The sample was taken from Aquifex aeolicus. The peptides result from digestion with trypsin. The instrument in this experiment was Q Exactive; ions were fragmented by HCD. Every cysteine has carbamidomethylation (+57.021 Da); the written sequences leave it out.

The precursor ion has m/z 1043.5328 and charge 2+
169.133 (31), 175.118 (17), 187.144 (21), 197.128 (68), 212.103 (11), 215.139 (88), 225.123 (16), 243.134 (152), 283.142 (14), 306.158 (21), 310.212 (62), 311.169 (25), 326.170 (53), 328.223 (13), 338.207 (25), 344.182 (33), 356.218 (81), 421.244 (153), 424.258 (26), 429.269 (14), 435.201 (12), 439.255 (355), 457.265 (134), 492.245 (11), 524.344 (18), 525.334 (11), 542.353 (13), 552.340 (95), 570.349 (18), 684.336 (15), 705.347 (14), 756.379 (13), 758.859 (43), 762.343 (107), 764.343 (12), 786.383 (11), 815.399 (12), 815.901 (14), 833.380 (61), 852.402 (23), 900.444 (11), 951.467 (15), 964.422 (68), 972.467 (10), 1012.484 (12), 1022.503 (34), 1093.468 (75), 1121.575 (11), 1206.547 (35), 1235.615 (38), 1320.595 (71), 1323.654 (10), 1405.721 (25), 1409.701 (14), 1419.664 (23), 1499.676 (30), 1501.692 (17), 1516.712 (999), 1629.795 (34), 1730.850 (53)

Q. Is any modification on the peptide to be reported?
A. No.

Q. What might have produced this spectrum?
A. ELITIPVNLEMAPTEEMR (almost certain)

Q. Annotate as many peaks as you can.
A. 175.118 (y1 +R); 306.158 (y2 +M); 435.201 (y3 +E); 762.343 (y6 +PTE); 833.380 (y7 +A); 964.422 (y8 +M); 1093.468 (y9 +E); 1206.547 (y10 +L); 1320.595 (y11 +N); 1419.664 (y12 +V); 1516.712 (y13 +P); 758.859 (y13 2+); 1629.795 (y14 +I); 815.399 (y14 2+); 1730.850 (y15 +T); 243.134 (b2 +EL); 356.218 (b3 +I); 457.265 (b4 +T); 570.349 (b5 +I); 1499.676 (y13-NH3); 225.123 (b2-H2O); 338.207 (b3-H2O); 439.255 (b4-H2O); 552.340 (b5-H2O); 215.139 (a2); 328.223 (a3); 429.269 (a4); 542.353 (a5); 169.133 (internal PV-CO); 197.128 (internal PV); 310.212 (internal IPV); 311.169 (internal PVN); 424.258 (internal IPVN); 684.336 (internal PVNLEM); 815.901 (y14 2+ iso1)

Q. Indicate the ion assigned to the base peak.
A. At m/z 1516.712 the ion is y13, which denotes the last 13 residues (PVNLEMAPTEEMR), charge 1+.

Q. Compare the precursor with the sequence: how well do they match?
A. The expected m/z is 1043.5316, making the error +1.2 ppm.

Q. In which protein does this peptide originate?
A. Pyridoxine 5'-phosphate synthase (pdxJ, O67417), residues 60 to 77.